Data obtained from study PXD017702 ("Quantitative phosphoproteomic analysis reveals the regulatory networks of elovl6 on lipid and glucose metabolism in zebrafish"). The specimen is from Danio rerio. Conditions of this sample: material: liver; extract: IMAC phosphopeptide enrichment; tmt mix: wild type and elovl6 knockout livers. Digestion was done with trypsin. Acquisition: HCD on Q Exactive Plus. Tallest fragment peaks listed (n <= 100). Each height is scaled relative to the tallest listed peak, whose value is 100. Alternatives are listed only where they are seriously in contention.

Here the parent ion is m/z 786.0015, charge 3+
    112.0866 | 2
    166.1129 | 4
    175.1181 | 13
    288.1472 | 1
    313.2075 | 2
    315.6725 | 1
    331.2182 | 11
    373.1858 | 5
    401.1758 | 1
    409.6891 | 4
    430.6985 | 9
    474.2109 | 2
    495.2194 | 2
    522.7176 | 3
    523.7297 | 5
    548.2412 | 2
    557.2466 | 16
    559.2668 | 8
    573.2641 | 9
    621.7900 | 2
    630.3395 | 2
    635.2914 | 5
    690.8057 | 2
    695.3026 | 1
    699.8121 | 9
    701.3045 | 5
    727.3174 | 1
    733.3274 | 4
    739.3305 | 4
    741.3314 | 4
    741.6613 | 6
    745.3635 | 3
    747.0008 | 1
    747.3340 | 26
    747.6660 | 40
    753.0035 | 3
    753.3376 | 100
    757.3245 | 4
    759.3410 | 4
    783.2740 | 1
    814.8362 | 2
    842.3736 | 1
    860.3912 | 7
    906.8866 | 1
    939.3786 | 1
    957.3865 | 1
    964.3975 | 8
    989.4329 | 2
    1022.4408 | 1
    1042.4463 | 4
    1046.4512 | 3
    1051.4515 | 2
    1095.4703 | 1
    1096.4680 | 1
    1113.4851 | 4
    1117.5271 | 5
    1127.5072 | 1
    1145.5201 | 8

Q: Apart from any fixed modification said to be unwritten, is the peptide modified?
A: Yes, report a TMT 6/10/11-plex tag on the N-terminus and phosphorylation on S10.

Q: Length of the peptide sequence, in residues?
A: 17 amino acid residues.

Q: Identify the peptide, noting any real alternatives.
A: [TMT6plex]-ERDDDEGVPS[Phospho]ENEEDRR
Confidence in the match: 99%
Runners-up: none found

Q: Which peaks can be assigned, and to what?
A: 753.3376 is p-H3PO4^3, 557.2466 is y9-H3PO4^2, 175.1181 is y1, 331.2182 is y2, 573.2641 is b8^2, 430.6985 is b5^2, 699.8121 is y12-H3PO4^2, 964.3975 is b15-H3PO4^2, 1145.5201 is b8, 860.3912 is b5, 523.7297 is b7^2, 373.1858 is b4^2, 1117.5271 is a8, 635.2914 is y11-H3PO4^2, 1042.4463 is b16-H3PO4^2, 757.3245 is y13-H3PO4^2, 1113.4851 is y9-H3PO4, 409.6891 is y6^2, 166.1129 is y2^2, 745.3635 is b4, 1046.4512 is b7, 814.8362 is y14-H3PO4^2, 313.2075 is y2-H2O, 474.2109 is y7^2, 989.4329 is b6, 495.2194 is b6^2, 630.3395 is b3, 112.0866 is imm(R-NH3), 621.7900 is b9^2, 842.3736 is b5-H2O, 1127.5072 is b8-H2O, 401.1758 is y6-NH3^2, 288.1472 is y4^2, 315.6725 is b3^2, 906.8866 is b14-H3PO4^2